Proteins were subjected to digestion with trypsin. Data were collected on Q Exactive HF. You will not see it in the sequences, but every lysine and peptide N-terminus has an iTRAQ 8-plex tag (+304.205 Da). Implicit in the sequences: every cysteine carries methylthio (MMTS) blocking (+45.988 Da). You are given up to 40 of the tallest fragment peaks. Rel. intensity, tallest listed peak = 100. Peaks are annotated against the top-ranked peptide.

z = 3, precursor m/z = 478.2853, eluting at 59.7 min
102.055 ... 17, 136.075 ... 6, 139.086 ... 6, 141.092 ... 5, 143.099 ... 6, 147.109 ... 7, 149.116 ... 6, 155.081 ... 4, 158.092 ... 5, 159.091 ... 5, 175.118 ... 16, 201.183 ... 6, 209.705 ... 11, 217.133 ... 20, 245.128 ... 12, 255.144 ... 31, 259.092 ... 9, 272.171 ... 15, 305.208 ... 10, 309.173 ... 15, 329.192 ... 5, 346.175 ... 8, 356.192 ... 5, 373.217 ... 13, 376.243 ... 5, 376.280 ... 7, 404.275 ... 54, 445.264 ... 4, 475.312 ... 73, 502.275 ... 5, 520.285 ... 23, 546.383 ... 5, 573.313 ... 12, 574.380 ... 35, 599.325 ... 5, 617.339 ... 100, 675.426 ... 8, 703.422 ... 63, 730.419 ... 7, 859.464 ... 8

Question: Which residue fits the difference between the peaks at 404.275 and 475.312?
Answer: Between the peaks lies a gap of 71.037, matching alanine (A), for which the residue mass is 71.037.

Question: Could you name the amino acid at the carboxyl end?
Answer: It is arginine (R).

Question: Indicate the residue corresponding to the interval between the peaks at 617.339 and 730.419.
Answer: Gap of 113.080 observed, consistent with residue mass 113.084 for leucine or isoleucine (L/I).

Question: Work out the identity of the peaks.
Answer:
102.055 → Imm-E
158.092 → y1-NH3
175.118 → y1
217.133 → internal-PF-CO
245.128 → internal-PF
255.144 → y2-NH3
272.171 → y2
309.173 → y5²⁺
346.175 → internal-PFT
356.192 → y3-NH3
373.217 → y3
376.280 → a1
404.275 → b1
475.312 → b2
502.275 → y4-H2O
520.285 → y4
546.383 → a3
574.380 → b3
599.325 → y5-H2O
617.339 → y5
675.426 → a4
703.422 → b4
730.419 → y6
859.464 → y7

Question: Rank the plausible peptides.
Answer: VAVEIPFTPR
How sure: confident

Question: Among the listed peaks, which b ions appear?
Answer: b1, b2, b3 and b4.